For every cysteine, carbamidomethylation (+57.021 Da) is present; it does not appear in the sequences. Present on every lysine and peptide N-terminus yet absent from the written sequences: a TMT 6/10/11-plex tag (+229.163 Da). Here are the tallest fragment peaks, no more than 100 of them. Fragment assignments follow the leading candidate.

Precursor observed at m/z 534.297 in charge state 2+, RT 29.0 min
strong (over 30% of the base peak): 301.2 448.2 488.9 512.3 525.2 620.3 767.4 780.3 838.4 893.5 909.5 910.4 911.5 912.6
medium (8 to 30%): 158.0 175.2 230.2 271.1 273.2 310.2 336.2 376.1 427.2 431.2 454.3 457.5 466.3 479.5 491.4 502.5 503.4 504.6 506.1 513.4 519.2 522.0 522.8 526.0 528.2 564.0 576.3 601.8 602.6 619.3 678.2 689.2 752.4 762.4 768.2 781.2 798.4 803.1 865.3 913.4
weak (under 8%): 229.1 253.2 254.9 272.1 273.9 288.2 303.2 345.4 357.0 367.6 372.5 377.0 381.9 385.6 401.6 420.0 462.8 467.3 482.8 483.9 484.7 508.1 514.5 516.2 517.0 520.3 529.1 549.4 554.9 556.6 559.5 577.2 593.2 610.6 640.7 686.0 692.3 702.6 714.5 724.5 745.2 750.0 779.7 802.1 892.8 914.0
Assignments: [(175.2, "y1 +R"), (288.2, "y2 +L"), (448.2, "y3 +C"), (620.3, "y5 +AT"), (767.4, "y6 +F"), (301.2, "b1 +A"), (519.2, "b3 +FA"), (780.3, "b5 +TC"), (893.5, "b6 +L"), (762.4, "b5-H2O"), (273.2, "a1"), (491.4, "a3"), (431.2, "y3-NH3 or b2-NH3"), (525.2, "precursor-H2O++"), (520.3, "b3 isotope"), (768.2, "y6 isotope"), (781.2, "b5 isotope")]
Rank 1: AFATCLR, high
Elemental formula: C44[13C]4H79N12[15N]O12S; Monoisotopic mass: 1066.5796 Da; Backbone bonds with an ion: 6 of 6; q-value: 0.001; Observed mass: 1066.579 Da; Residues the ladder does not order: none

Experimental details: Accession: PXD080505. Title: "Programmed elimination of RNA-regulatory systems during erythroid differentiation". Organisms in this study: Homo sapiens and Mus musculus. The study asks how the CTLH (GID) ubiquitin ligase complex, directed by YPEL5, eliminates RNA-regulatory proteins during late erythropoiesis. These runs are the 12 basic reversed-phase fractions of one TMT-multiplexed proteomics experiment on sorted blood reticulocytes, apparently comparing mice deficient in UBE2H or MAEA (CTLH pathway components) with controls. Sample conditions: material: sorted blood reticulocytes; method: TMT multiplexed, SPS-MS3 with FAIMS; fraction: BPRP fraction 12. Proteolysis was carried out with trypsin. Dissociation method: CID. The fragment scans are low resolution (about ±0.5 m/z).